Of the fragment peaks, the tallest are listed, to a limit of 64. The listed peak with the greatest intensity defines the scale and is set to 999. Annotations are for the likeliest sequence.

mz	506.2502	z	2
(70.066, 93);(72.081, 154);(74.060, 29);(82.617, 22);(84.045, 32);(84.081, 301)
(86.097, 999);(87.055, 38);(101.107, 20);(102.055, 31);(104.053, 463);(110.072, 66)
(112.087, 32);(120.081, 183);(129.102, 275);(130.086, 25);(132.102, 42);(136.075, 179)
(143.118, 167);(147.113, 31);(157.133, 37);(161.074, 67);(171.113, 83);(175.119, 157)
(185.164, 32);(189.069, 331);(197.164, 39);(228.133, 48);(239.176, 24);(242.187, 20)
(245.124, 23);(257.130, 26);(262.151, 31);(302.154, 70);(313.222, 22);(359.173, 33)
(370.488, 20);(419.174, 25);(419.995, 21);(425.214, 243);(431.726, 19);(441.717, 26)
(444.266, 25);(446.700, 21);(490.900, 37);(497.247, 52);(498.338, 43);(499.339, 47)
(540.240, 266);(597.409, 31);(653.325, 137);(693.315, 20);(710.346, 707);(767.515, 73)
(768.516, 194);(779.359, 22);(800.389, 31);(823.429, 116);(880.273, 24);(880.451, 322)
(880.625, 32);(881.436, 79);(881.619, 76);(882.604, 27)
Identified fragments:
y1 +R 175.119
y2 +S 262.151
y3 +Y 425.214
y4 +D 540.240
y5 +L 653.325
y6 +G 710.346
y7 +L 823.429
y8 +G 880.451
b2 +MG 189.069
b3 +L 302.154
b4 +G 359.173
y2-NH3 245.124
y6-NH3 693.315
y8-H2O 2+ 431.726
a2 161.074
precursor-H2O 2+ 497.247
internal GL-CO 143.118
internal GL 171.113
internal GLG 228.133
imm L/I 86.097
imm M 104.053
imm R-NH3 112.087
imm Y 136.075
Best hit: MGLGLDYSR
Estimated confidence: 99%
PTMs: none
Formula: C43H70N12O14S
Theoretical neutral mass: 1010.4855 Da
Intensity explained: 66%
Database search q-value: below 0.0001
Protein: Valine--tRNA ligase (valS, A0ABN3ZE92)
Protein positions: 138-146
Observed mass: 1010.486 Da

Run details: The biological material was derived from Bacillus atrophaeus ATCC 9372. Experimental condition: strain: ATCC 9372; material: spores; extract: SDS-PAGE single band, trypsin digest. Digestion protease: trypsin. Acquired on Q Exactive HF.